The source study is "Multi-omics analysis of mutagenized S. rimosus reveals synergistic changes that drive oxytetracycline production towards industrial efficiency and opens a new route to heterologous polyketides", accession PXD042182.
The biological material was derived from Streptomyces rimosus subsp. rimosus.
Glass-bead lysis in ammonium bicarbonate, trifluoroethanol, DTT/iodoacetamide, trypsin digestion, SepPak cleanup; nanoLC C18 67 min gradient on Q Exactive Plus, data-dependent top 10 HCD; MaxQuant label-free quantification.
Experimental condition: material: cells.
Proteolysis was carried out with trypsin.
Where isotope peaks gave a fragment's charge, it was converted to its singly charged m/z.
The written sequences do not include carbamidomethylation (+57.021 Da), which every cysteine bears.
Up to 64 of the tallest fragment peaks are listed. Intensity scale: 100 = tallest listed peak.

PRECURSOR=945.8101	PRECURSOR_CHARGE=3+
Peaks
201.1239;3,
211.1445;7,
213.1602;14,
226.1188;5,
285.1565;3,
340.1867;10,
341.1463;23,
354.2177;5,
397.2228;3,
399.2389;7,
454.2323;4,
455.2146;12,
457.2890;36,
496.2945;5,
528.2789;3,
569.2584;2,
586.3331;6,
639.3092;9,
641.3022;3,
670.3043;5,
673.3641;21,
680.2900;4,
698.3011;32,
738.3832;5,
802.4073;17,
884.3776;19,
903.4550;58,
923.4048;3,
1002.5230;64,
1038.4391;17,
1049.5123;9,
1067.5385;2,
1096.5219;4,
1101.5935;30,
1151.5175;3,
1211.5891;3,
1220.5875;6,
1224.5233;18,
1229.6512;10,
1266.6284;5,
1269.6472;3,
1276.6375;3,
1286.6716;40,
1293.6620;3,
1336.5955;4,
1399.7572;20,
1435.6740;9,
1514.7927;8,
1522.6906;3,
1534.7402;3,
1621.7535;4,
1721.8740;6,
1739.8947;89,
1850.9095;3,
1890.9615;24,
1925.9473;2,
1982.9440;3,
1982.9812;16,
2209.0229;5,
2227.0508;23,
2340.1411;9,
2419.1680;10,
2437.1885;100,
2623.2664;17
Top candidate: VLWPIEDGGEPQDLGQVVTESEPGKR - high
Mods: none; Molecular formula: C124H195N33O43; Precursor mass error: -0.1 ppm; Bonds covered: 19 of 25; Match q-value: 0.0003
Assigned peaks: 2437.19 = y23, 1739.89 = y16, 1002.52 = y9, 903.46 = y8, 1286.67 = y12, 457.29 = y4, 1101.59 = y10, 2227.05 = y21, 341.15 = int. PQD, 673.36 = y6, 1399.76 = y13, 802.41 = y7, 2623.27 = y24, 1982.98 = y19, 213.16 = b2, 455.21 = int. PIED, 2419.17 = y23-H2O, 1229.65 = y11, 340.19 = int. PIE, 1049.51 = y20^2, 2340.14 = y22, 639.31 = int. PQDLGQ, 1514.79 = y14, 211.14 = int. PI, 399.24 = b3, 586.33 = y5, 1721.87 = y16-H2O, 496.29 = b4, 226.12 = int. PQ, 2209.02 = y21-H2O, 454.23 = int. PQDL, 397.22 = int. LWP, 201.12 = int. VT, 1269.65 = y12-NH3, 285.16 = y5-NH3^2, 569.26 = int. PIEDGG, 1925.95 = y18